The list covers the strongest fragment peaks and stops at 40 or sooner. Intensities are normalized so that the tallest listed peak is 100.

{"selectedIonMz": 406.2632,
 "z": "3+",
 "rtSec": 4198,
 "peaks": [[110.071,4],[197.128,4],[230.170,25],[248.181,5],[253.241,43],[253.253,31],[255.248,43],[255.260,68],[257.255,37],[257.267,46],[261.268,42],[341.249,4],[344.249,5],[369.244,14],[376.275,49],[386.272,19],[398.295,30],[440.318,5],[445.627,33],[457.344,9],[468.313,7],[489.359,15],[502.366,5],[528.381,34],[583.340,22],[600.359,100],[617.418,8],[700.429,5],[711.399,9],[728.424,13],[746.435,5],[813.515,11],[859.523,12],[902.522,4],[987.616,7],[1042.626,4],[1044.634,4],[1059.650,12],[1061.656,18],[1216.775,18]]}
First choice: [TMT6plex]-KNAGQIK[TMT6plex], 0.65 or K[TMT6plex]NAGQIK[TMT6plex], 0.10 or [TMT6plex]-RSPSAIK[TMT6plex], 0.05
Measured neutral mass: 1215.768 Da
What each peak is for the first candidate:
- 230.170: intact tag
- 376.275: y1
- 489.359: y2
- 583.340: b4-NH3
- 617.418: y3
- 700.429: a5
- 711.399: b5-NH3
- 728.424: b5
- 859.523: y6
- 1216.775: precursor

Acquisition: The sample material stems from Mytilus galloprovincialis. Sample conditions: material: oocytes; multiplexed conditions: seawater control, DMSO 1.5 M, ethylene glycol 1.5 M, each cryoprotectant with flash freezing or monitored slow freezing; fraction: 5. Enzyme used for proteolysis: trypsin. The instrument was LTQ Orbitrap Elite.